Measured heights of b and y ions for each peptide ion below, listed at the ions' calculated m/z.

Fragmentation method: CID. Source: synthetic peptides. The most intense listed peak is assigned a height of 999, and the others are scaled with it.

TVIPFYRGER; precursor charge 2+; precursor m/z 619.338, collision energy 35
175.119 30 y1
201.123 180 b2
304.162 20 y2
314.207 50 b3
340.677 10 y5++
361.183 80 y3
414.212 20 y6++
462.738 999 y7++
517.284 20 y4
519.280 380 y8++
532.282 10 b9++
558.329 10 b5
568.814 70 y9++
680.347 20 y5
827.416 40 y6
877.493 40 b7
924.469 420 y7
934.515 10 b8
1037.553 30 y8
1063.557 320 b9

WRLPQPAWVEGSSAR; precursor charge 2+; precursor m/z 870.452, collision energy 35
333.188 30 y3
343.188 320 b2
420.220 70 y4
425.240 20 b7++
446.220 20 y8++
456.272 130 b3
477.242 549 y5
518.280 30 b8++
530.265 40 y10++
553.325 60 b4
567.814 60 b9++
594.294 70 y11++
606.284 110 y6
632.335 160 b10++
642.820 50 y12++
660.846 60 b11++
681.383 410 b5
699.362 110 y13++
704.362 40 b12++
705.353 230 y7
747.878 50 b13++
777.413 110 y14++
778.436 100 b6
783.397 80 b14++
849.473 290 b7
891.432 180 y8
962.469 110 y9
1035.552 210 b8
1059.522 799 y10
1134.621 260 b9
1187.580 70 y11
1263.663 889 b10
1284.633 999 y12
1320.685 30 b11
1397.717 480 y13
1407.717 40 b12
1494.749 50 b13
1565.786 180 b14

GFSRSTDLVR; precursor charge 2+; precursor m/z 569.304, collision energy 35
175.119 110 y1
205.097 10 b2
274.187 20 y2
387.271 849 y3
423.743 20 y7++
432.714 20 b8++
448.230 40 b4
467.259 30 y8++
502.298 30 y4
535.262 10 b5
540.793 20 y9++
603.346 40 y5
636.310 10 b6
690.378 160 y6
751.337 999 b7
864.421 130 b8
963.489 220 b9

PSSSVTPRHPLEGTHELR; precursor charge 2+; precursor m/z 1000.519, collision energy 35
288.203 150 y2
554.305 100 y4
655.352 50 y5
656.325 50 b7
712.374 999 y6
721.387 250 y12++
771.910 50 y13++
812.426 300 b8
821.445 50 y14++
841.416 50 y7
856.921 200 b16++
864.961 100 y15++
908.477 150 y16++
913.463 250 b17++
949.485 300 b9
951.993 100 y17++
954.500 100 y8
1051.553 400 y9
1159.622 100 b11
1188.612 350 y10
1288.664 849 b12
1583.792 50 b15
1712.835 200 b16
1825.919 50 b17

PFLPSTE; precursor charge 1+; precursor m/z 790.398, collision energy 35
245.128 20 b2
249.108 50 y2
336.140 10 y3
358.213 60 b3
433.193 999 y4
455.265 20 b4
542.297 50 b5
546.277 210 y5
643.345 120 b6
693.345 10 y6

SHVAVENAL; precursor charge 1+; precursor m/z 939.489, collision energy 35
324.167 70 b3
395.204 110 b4
494.272 220 b5
616.330 30 y6
623.315 230 b6
715.398 50 y7
737.358 250 b7
808.395 999 b8

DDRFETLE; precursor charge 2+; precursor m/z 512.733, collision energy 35
148.060 120 y1
231.061 30 b2
261.145 110 y2
267.619 10 b4++
332.140 20 b5++
362.192 130 y3
382.664 80 b6++
387.162 50 b3
397.706 130 y6++
439.206 460 b7++
455.219 90 y7++
491.235 250 y4
534.231 50 b4
638.303 150 y5
663.273 330 b5
764.321 300 b6
794.404 40 y6
877.405 999 b7

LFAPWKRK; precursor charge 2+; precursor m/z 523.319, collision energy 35
261.160 579 b2
303.214 60 y2
309.198 40 y4++
332.197 190 b3
357.724 430 y5++
393.243 999 y6++
429.250 10 b4
431.309 70 y3
450.266 60 b7++
466.777 240 y7++
615.329 20 b5
617.388 110 y4
714.441 999 y5
743.424 10 b6
785.478 360 y6
899.525 50 b7
932.547 30 y7